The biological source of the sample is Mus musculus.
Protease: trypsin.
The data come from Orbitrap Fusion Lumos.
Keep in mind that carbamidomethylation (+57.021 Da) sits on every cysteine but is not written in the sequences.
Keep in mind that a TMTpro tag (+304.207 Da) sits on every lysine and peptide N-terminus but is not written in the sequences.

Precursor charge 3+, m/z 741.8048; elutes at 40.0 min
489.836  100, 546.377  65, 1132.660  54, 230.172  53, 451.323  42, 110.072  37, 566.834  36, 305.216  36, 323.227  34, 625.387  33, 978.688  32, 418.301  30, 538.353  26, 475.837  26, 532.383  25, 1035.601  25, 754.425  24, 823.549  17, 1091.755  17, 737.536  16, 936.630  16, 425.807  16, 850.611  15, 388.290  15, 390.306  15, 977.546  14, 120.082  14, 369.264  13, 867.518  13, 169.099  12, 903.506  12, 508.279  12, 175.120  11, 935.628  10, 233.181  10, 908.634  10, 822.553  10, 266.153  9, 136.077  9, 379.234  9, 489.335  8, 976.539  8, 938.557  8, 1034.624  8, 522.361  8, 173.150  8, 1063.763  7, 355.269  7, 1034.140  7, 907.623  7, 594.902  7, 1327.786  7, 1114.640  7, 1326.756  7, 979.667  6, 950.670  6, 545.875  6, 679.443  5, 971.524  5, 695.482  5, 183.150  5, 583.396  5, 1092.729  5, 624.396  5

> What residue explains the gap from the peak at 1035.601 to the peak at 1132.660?
The residue mass of proline (P) is 97.053, which matches the gap of 97.059.

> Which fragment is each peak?
489.836 [b3 2+] | 546.377 [b4 2+] | 1132.660 [y8] | 451.323 [y1] | 566.834 [y8 2+] | 305.216 [whole tag] | 625.387 [y3] | 538.353 [y2] | 1035.601 [y7] | 754.425 [y4] | 1091.755 [b4] | 425.807 [b2 2+] | 850.611 [b2] | 369.264 [b1 2+] | 867.518 [y5] | 169.099 [internal-PA] | 508.279 [internal-PPALE] | 266.153 [internal-PPA] | 379.234 [internal-LPPA] | 938.557 [y6] | 594.902 [b5 2+] | 1114.640 [y8-H2O] | 950.670 [a3]

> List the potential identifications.
KLQLPPALESSK (prob. 99%)

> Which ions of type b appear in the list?
b1, b2, b3, b4 and b5.